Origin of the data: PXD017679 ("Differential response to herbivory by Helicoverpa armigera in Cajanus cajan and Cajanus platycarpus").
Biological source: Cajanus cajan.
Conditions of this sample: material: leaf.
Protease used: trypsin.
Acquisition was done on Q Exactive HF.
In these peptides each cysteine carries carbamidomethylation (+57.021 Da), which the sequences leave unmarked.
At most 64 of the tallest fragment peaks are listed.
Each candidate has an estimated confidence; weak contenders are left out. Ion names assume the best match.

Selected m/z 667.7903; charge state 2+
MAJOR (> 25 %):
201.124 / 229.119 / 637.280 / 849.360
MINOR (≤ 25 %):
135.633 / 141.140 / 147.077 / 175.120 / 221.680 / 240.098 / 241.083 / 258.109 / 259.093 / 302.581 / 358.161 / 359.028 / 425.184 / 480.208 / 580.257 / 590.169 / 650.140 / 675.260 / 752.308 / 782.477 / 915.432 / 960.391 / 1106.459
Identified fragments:
mz,ion
580.257,y4+
637.280,y5+ +G
752.308,y6+ +D
849.360,y7+ +P
425.184,y7++
1106.459,y9+ +EQ
229.119,b2+ +VE
358.161,b3+ +E
960.391,y8-NH3+
480.208,y8-H2O++
201.124,a2+
240.098,internal-EQ-H2O
241.083,internal-EE-H2O
258.109,internal-EQ
259.093,internal-EE
590.169,internal-PDGCC
Best match: VEEQPDGCCIK, probability 99%
Modifications: only the fixed ones
Formula: C53H87N15O21S2
Precursor error: +1.4 ppm
Explained intensity: 82%
Bond coverage: 6 of 10
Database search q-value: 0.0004
Protein's organism: Cajanus cajan
Residues whose order the peaks leave open: V1-E2, C8-K11